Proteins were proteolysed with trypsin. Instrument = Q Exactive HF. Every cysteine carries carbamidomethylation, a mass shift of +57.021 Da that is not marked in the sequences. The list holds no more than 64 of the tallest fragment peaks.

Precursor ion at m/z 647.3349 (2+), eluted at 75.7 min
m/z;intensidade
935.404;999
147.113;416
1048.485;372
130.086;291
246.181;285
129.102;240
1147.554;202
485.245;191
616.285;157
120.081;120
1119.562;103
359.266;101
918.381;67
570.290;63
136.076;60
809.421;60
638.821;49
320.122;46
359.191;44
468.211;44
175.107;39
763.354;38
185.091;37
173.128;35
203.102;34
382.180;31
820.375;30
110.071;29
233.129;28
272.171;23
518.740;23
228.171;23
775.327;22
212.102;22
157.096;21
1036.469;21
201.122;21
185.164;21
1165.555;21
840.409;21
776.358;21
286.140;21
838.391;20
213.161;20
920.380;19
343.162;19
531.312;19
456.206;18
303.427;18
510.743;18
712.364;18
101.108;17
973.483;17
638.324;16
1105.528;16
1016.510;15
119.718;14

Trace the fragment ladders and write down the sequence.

The precursor ion at m/z 647.3349 carries charge 2+, so its neutral mass is 1292.655 Da.

Beginning at water plus a proton (19.018), read the y ions from the C-terminus:
y1 147.113: +128.095 = K
y2 246.181: +99.068 = V
y3 359.266: +113.085 = L/I
y5 531.312: +172.046 = tentatively D + G, order unknown
y7 809.421: +278.109 = tentatively D + Y, or F + M, order unknown
Last y ion to MH+: 484.24 = an unassigned stretch

b-ion ladder, read starting at the N-terminus, from a single proton (1.007):
b ion 485.245: +484.238 = an unassigned stretch
b ion 616.285: +131.040 = M
b ion 763.354: +147.069 = F
b ion 820.375: +57.021 = G
b ion 935.404: +115.029 = D
b ion 1048.485: +113.081 = L/I
b ion 1147.554: +99.069 = V
Taking water and the last b ion from MH+ leaves 128.10 = K

These steps get as far as [gap 484.238]MFGDLVK, leaving the gaps open. Any L could be I.

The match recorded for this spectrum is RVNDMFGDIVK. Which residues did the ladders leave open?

RVND accounts for the 484.238 gap (calc. 484.239).
Its calculated mass is 1292.655 Da, and the precursor gives 1292.655.

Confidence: near certain, 99%
Identified fragments: 101.108 [imm K] | 120.081 [imm F] | 129.102 [y1-H2O] | 130.086 [y1-NH3] | 147.113 [y1] | 185.164 [int IV-CO] | 213.161 [int IV] | 228.171 [y2-H2O] | 246.181 [y2] | 286.140 [int GDI] | 320.122 [int FGD] | 359.266 [y3] | 382.180 [b6^2] | 485.245 [b4] | 510.743 [y9-H2O^2] | 531.312 [y5] | 616.285 [b5] | 638.324 [p-H2O^2] | 638.821 [p-NH3^2] | 763.354 [b6] | 809.421 [y7] | 820.375 [b7] | 918.381 [b8-NH3] | 935.404 [b8] | 1048.485 [b9] | 1119.562 [a10] | 1147.554 [b10]